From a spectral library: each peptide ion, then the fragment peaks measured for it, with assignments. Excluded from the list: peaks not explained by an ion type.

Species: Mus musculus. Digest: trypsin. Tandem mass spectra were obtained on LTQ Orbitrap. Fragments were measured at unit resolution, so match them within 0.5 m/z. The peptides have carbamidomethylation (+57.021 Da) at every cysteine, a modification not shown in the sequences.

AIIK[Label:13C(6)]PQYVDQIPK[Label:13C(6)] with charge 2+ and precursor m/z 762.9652
  250.1;16 = y2
  491.3;8 = y4
  547.3;5 = y9++
  614.5;24 = y10++
  671.2;11 = y11++
  868.5;4 = y7
  919.6;4 = b8
  978.5;10 = y8-H2O
  1034.5;17 = b9
  1035.6;5 = b9 iso1
  1075.6;2 = y9-H2O
  1093.5;100 = y9
  1094.6;29 = y9 iso1
  1162.6;4 = b10
  1227.7;5 = y10
  1228.7;2 = y10 iso1
  1275.6;38 = b11
  1276.7;17 = b11 iso1
ID confidence: very strong

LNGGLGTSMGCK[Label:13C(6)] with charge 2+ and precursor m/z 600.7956
  342.1;7 = b4
  370.2;5 = y3
  438.2;13 = b5-NH3
  455.1;7 = b5
  588.1;16 = y5
  589.2;7 = y5 iso1
  591.7;100 = parent-H2O++
  689.1;8 = y6
  746.2;72 = y7
  747.3;30 = y7 iso1
  859.4;6 = y8
  916.3;13 = y9
  917.2;4 = y9 iso1
  956.3;3 = y10-NH3
  973.3;34 = y10
  974.3;16 = y10 iso1
ID confidence: very strong